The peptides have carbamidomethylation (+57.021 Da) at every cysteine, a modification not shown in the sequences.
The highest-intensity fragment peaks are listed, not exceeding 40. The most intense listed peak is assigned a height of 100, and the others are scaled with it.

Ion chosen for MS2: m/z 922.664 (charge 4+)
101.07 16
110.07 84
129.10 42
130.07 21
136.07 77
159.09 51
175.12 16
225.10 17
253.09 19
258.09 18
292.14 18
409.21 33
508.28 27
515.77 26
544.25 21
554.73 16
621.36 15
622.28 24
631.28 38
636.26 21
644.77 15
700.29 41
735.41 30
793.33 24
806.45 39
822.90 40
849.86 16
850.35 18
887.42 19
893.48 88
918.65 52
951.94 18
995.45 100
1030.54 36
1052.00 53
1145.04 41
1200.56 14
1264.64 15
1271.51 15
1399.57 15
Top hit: YKDHSPCYGYQWLSEEHQDAYHSANLVFSR
Confidence: secure, 98%
Modified residues: only the fixed ones
Formula: C165H227N45O51S
Calculated mass: 3686.6273 Da
Cleavages seen: 18 of 29
Taxon: Bos taurus
Residues the ladder does not order: Y1-H4, P6-G9, H17-D19, A20-Y21, V27-S29
Labelled peaks: 175.12 [y1], 508.28 [y4], 621.36 [y5], 735.41 [y6], 806.45 [y7], 893.48 [y8], 1030.54 [y9], 515.77 [y9++], 1264.64 [y11], 822.90 [y14++], 887.42 [y15++], 951.94 [y16++], 995.45 [y17++], 1052.00 [y18++], 1145.04 [y19++], 544.25 [b4], 631.28 [b5], 554.73 [b9++], 1271.51 [b10], 636.26 [b10++], 1399.57 [b11], 700.29 [b11++], 793.33 [b12++], 1200.56 [y20-NH3++], 225.10 [internal HS], 253.09 [internal DH], 110.07 [immonium H], 136.07 [immonium Y], 159.09 [immonium W]

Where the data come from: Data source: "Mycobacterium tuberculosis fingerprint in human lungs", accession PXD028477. Species listed for the study: Homo sapiens and Mycobacterium tuberculosis H37Rv. Proof-of-concept study testing whether pulmonary tuberculosis can be diagnosed from exhaled breath condensate (EBC) by detecting Mycobacterium tuberculosis lipids, lipoarabinomannan and proteins. Label-free proteomics compared individual EBCs from smear-positive adult TB patients and culture- or smear-positive children with healthy adults, healthy children and adults with bacterial pneumonia, and followed some children during anti-TB treatment. The peptides come from proteins digested with trypsin. Recorded on Q Exactive HF-X.